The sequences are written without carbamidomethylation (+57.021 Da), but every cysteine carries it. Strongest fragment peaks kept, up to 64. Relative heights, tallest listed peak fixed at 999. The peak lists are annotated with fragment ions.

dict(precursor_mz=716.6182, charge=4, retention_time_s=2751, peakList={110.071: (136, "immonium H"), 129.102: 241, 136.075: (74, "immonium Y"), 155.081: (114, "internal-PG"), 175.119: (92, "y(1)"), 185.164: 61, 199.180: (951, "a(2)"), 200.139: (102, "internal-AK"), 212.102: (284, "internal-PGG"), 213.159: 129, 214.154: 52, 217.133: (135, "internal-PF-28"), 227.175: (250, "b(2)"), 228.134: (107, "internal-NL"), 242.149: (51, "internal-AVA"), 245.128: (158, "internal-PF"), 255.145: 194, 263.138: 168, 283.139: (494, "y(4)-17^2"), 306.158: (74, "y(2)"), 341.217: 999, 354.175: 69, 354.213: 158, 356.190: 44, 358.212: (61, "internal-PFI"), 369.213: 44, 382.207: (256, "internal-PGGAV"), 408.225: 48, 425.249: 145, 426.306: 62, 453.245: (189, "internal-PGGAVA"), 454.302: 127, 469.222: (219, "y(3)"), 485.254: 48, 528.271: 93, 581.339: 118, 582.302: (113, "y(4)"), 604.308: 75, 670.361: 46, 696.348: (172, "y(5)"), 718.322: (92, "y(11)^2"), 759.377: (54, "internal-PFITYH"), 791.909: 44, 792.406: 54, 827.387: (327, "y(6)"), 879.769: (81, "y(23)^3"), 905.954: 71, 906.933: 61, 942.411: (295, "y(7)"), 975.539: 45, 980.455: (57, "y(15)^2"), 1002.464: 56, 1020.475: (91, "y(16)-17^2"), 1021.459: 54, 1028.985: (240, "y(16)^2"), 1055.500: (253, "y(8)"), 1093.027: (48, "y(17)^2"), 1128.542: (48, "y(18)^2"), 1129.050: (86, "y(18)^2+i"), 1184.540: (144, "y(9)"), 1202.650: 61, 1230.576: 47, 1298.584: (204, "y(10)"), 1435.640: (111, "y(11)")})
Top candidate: IIPGGAVAKPFITYHNELDMNLYMR, probability 99%
Modifications: none; Monoisotopic mass: 2862.4561 Da; Error: -4.3 ppm; Bonds covered: 16 of 24; Source protein: Lysine--tRNA ligase (KARS1, Q15046); Protein positions: 273-297; Species: Homo sapiens; Precursor neutral mass: 2862.444 Da; Order taken from the database: P3-V7, F11-Y14

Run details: Sample species: Homo sapiens. Dissociation method: HCD.